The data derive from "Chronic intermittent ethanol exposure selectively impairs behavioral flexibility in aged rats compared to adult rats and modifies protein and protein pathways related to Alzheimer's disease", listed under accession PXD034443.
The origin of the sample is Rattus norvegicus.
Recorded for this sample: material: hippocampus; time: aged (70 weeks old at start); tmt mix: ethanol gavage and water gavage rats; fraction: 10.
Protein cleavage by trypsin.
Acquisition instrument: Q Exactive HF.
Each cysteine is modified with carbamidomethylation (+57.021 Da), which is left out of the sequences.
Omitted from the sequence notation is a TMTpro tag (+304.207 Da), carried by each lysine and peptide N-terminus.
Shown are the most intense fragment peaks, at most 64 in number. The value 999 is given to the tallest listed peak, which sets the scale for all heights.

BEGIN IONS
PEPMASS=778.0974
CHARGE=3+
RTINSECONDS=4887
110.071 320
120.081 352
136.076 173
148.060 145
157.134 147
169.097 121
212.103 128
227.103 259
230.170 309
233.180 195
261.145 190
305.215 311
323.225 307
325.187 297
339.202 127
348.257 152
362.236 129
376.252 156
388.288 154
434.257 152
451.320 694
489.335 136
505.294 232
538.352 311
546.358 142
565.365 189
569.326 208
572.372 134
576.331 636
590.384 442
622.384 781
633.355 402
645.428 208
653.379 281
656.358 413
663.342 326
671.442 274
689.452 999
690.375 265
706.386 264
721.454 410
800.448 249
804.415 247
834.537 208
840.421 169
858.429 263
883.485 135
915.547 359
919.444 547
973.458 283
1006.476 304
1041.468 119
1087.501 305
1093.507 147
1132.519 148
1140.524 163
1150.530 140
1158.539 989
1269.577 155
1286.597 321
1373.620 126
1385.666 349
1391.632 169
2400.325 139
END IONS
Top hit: TYSW(ox)DNAQVLLVGNK
Match probability: 0.60
Runners-up: TYSW(ox)DNAQVILVGNK, 0.25
I/L variants: identical fragment masses.
Neutral mass: 2331.270 Da
Peak identities for the first candidate:
ion	m/z
imm(Y)	136.076
tag ion	305.215
y1	451.320
y2	565.365
b2	569.326
y3	622.384
b3	656.358
y4	721.454
y5	834.537
b4-H2O	840.421
b4	858.429
b5	973.458
b6	1087.501
b7-H2O	1140.524
b7	1158.539
b8-NH3	1269.577
b8	1286.597
b9	1385.666